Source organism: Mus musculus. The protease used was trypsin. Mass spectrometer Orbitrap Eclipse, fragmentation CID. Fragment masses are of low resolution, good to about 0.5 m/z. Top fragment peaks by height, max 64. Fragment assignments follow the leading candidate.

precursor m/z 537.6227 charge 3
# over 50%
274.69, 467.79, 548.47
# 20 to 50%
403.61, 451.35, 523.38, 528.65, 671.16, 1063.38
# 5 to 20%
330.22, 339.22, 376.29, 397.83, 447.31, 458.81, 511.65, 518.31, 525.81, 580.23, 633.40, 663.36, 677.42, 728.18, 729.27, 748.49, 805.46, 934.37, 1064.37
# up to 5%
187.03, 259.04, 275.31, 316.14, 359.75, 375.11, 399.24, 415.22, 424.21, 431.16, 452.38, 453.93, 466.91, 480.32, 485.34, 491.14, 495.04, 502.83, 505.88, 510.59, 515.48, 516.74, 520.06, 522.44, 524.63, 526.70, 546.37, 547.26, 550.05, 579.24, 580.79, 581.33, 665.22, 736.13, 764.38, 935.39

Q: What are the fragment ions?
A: y1 (451.35), y2 (548.47), y2²⁺ (274.69), y3 (677.42), y3²⁺ (339.22), b1 (376.29), b2 (447.31), b3 (518.31), b4 (633.40), b5 (748.49), b6 (805.46), b7 (934.37), b7²⁺ (467.79), b8 (1063.38), b9²⁺ (580.79), b7-H2O²⁺ (458.81), b8-H2O²⁺ (523.38), b6²⁺ or y4²⁺ (403.61), y1 M+1 (452.38), b7 M+1 (935.39), b8 M+1 (1064.37)

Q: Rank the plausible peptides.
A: [TMTpro]-AAADDGEEPK[TMTpro] (0.99)

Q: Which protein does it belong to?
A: DNA repair nuclease/redox regulator APEX1 (Apex1, P28352), residues 8 to 17.

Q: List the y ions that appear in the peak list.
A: y1, y2 and y3.